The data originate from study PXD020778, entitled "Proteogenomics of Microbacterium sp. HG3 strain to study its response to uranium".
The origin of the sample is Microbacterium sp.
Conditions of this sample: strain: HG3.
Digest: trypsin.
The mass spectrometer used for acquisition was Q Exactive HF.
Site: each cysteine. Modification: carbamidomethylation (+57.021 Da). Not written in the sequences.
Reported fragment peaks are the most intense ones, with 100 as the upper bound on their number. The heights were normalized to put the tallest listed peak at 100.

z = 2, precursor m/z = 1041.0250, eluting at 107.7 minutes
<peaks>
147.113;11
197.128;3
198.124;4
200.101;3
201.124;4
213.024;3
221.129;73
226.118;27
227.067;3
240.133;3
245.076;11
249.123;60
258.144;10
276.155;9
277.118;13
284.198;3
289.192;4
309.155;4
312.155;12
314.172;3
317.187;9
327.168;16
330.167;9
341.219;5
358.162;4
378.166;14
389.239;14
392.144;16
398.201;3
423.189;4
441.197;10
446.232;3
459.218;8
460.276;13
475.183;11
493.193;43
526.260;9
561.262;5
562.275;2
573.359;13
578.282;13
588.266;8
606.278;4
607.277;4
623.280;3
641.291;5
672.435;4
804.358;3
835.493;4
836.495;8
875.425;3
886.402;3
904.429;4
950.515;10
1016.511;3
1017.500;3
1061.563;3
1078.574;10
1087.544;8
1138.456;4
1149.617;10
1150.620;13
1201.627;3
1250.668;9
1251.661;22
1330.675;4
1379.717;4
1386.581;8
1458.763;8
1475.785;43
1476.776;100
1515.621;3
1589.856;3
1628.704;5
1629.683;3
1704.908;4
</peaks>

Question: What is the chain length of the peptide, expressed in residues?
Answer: 18 residues long.

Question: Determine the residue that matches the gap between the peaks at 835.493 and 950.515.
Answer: The gap is 115.022, which matches aspartate (D), residue mass 115.027.

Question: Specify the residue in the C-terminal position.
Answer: K = lysine.

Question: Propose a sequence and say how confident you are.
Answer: TFEDLPQTAQDYVLALEK (confidence 99%)

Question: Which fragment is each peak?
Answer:
ion	m/z
y1	147.113
y2	276.155
y3	389.239
y4	460.276
y5	573.359
y6	672.435
y7	835.493
y8	950.515
y9	1078.574
y10	1149.617
y11	1250.668
y13	1475.785
b2	249.123
b3	378.166
b4	493.193
b5	606.278
y2-H2O	258.144
y9-NH3	1061.563
y13-NH3	1458.763
b4-H2O	475.183
b5-H2O	588.266
a2	221.129
a5	578.282
PQ-CO internal	198.124
AQ internal	200.101
PQ internal	226.118
ED-H2O internal	227.067
ED internal	245.076
FE internal	277.118
VLA internal	284.198
PQT-H2O internal	309.155
ALE internal	314.172
PQT internal	327.168
EDL internal	358.162
FED internal	392.144
PQTA internal	398.201
PQTAQ internal	526.260
PQTAQD internal	641.291
y10 13C	1150.620